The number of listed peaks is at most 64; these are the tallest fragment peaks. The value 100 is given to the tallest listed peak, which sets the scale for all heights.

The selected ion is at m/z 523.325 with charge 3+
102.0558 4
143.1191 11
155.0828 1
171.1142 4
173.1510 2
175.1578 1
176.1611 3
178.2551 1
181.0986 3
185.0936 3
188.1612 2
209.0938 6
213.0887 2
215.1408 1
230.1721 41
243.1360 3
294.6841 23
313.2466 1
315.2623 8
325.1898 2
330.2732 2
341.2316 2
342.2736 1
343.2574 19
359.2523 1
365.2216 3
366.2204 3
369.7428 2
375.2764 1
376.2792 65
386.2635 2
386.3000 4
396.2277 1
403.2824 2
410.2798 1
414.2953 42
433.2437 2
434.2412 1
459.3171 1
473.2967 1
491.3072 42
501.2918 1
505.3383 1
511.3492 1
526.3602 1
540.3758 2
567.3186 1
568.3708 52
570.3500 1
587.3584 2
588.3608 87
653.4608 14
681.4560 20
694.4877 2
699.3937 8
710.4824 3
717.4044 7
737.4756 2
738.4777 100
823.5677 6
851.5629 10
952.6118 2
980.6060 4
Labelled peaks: 376.28 = y1 +K[TMT6plex], 491.31 = y2 +D, 588.36 = y3 +P, 294.68 = y3++, 717.40 = y4 +E, 343.26 = b1 +[TMT6plex]-I, 414.30 = b2 +A, 511.35 = b3 +P, 568.37 = b4 +G, 681.46 = b5 +L, 738.48 = b6 +G, 851.56 = b7 +L, 980.61 = b8 +E, 359.25 = y1-NH3, 473.30 = y2-H2O, 570.35 = y3-H2O, 699.39 = y4-H2O, 315.26 = a1, 386.30 = a2, 540.38 = a4, 653.46 = a5, 710.48 = a6, 823.57 = a7, 952.61 = a8, 143.12 = int(GL-CO), 155.08 = int(PG), 171.11 = int(GL), 185.09 = int(PD-CO), 213.09 = int(PD), 215.14 = int(LE-CO), 243.14 = int(LE), 325.19 = int(PGLG), 567.32 = int(PGLGLE), 102.06 = Imm-E, 230.17 = cleaved tag
Candidates, best first:
1) [TMT6plex]-IAPGLGLEPDK[TMT6plex] - 99%
Formula: C66[13C]8H124N14[15N]2O20
Matched intensity: 92%
Bonds covered: 10 of 10
Precursor neutral mass: 1566.953 Da
Specificity: one end was not made by the enzyme

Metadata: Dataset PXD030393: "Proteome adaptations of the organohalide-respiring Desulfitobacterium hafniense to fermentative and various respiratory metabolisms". The biological material was derived from Desulfitobacterium hafniense DCB-2. Sample details: strain: DCB-2; material: cells; extract: OFF-Gel peptide fraction; fraction: 01. Protein digestion was performed with trypsin. Acquired on Orbitrap Fusion Lumos with HCD.